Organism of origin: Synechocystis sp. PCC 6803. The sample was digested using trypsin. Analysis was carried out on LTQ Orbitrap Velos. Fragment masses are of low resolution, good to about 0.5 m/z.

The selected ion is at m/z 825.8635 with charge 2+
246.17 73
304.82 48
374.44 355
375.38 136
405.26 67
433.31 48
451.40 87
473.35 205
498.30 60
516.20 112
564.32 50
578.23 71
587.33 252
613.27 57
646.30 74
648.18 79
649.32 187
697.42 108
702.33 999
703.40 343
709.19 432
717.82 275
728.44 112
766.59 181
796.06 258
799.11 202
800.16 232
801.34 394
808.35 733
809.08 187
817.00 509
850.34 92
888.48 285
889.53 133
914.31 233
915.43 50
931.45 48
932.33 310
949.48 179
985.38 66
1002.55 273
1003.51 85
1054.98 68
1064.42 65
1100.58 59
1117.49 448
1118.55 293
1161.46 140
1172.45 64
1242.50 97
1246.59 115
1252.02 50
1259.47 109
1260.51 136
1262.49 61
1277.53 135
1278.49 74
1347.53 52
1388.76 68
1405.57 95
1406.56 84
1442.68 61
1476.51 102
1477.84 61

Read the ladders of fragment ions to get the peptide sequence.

Given a precursor m/z of 825.8635 and a charge of 2+, the neutral mass equals 1649.712 Da.

Here is the y series, read from the C-terminus and starting from water plus a proton (19.018):
y2 246.17: +227.15 = a gap consistent with A + R, or K/Q + V, or L/I + N
y3 374.44: +128.27 = K/Q
y4 473.35: +98.91 = V
y5 587.33: +113.98 = N
y6 702.33: +115.00 = D
y7 801.34: +99.01 = V
y8 888.48: +87.14 = S
y9 1002.55: +114.07 = N
y10 1117.49: +114.94 = D
y11 1246.59: +129.10 = E
y12 1347.53: +100.94 = T
MH+ - last y ion: 303.19 = a gap consistent with F + R, or M(+15.99) + R

Series: b; read from: N-terminus; start: a proton (1.007):
b(n) 405.26: +404.25 = a gap, left open
b(n) 649.32: +244.06 = a gap consistent with D + E, or F + P, or L/I + M, or M(+15.99) + P
b(n) 850.34: +201.02 = a gap consistent with N + S
b(n) 949.48: +99.14 = V
b(n) 1064.42: +114.94 = D
b(n) 1277.53: +213.11 = a gap consistent with G + R, or N + V
b(n) 1405.57: +128.04 = K/Q
b(n) 1476.51: +70.94 = A
Last b ion to whole peptide (MH+, less water): 156.20 = R

Putting the steps together: (303.19 Da)TEDNSVDNV(K/Q)AR. This is not a full sequence.

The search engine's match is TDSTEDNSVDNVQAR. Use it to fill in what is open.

Gap 303.19 -> TDS (303.107)
Calculated mass 1649.713 Da; observed 1649.712 Da.

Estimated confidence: confident, 99%
Peak annotations: 246.17 = y2, 374.44 = y3, 473.35 = y4, 587.33 = y5, 702.33 = y6, 801.34 = y7, 888.48 = y8, 1002.55 = y9, 1117.49 = y10, 1246.59 = y11, 1347.53 = y12, 717.82 = y13^2, 405.26 = b4, 649.32 = b6, 850.34 = b8, 949.48 = b9, 1064.42 = b10, 1277.53 = b12, 1405.57 = b13, 1476.51 = b14, 985.38 = y9-NH3, 1100.58 = y10-NH3, 766.59 = y14-H2O^2, 516.20 = b5-H2O, 931.45 = b9-H2O, 932.33 = b9-NH3, 1161.46 = b11-NH3, 1259.47 = b12-H2O, 1260.51 = b12-NH3, 1388.76 = b13-NH3, 817.00 = precursor-H2O^2, 703.40 = y6+i, 889.53 = y8+i, 1003.51 = y9+i, 1118.55 = y10+i, 1278.49 = b12+i, 1406.56 = b13+i